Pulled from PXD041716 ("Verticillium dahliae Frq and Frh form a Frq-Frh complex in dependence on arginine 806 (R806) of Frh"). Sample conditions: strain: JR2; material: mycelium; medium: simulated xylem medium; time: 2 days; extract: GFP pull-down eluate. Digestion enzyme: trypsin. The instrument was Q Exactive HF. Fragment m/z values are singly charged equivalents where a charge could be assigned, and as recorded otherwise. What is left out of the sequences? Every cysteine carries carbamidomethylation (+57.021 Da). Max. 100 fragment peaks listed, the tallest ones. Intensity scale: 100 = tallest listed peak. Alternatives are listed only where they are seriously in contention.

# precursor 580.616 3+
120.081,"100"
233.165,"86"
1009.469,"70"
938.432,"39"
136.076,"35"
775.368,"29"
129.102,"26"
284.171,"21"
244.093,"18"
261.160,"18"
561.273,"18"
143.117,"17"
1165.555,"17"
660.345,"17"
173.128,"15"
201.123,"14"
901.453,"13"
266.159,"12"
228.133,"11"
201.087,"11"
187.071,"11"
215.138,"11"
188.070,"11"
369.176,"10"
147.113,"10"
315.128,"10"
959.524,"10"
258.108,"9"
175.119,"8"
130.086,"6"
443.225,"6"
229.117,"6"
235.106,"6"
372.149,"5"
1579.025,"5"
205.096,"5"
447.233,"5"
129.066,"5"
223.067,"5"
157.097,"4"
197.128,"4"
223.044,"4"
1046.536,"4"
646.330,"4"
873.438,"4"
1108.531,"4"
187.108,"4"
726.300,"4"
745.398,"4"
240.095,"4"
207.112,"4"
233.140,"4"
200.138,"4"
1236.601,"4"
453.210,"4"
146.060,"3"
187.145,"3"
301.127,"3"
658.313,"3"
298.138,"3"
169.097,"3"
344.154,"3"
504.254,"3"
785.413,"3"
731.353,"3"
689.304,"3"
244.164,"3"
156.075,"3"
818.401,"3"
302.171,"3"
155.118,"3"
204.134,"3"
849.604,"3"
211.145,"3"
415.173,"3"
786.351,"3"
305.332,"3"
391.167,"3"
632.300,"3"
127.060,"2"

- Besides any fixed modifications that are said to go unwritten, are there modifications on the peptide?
  None to report.

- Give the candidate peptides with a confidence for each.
  * LFGGEAGVAYDVNYHK (near certain, 99%)

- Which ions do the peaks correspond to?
  147.113 → y1
284.171 → y2
447.233 → y3
561.273 → y4
660.345 → y5
775.368 → y6
938.432 → y7
1009.469 → y8
1108.531 → y9
1165.555 → y10
1236.601 → y11
261.160 → b2
632.300 → b7
129.102 → y1-H2O
130.086 → y1-NH3
266.159 → y2-H2O
233.165 → a2
129.066 → internal AG
157.097 → internal GV
187.071 → internal GE
201.087 → internal EA
205.096 → internal FG
207.112 → internal AY-CO
228.133 → internal AGV
235.106 → internal AY
240.095 → internal GEA-H2O
244.093 → internal GGE
258.108 → internal GEA
301.127 → internal YH
315.128 → internal GGEA
415.173 → internal NYH
120.081 → imm F
136.076 → imm Y

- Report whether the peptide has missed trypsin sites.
  No missed cleavages.

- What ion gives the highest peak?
  For m/z 120.081, the assignment is imm F: the immonium ion of phenylalanine.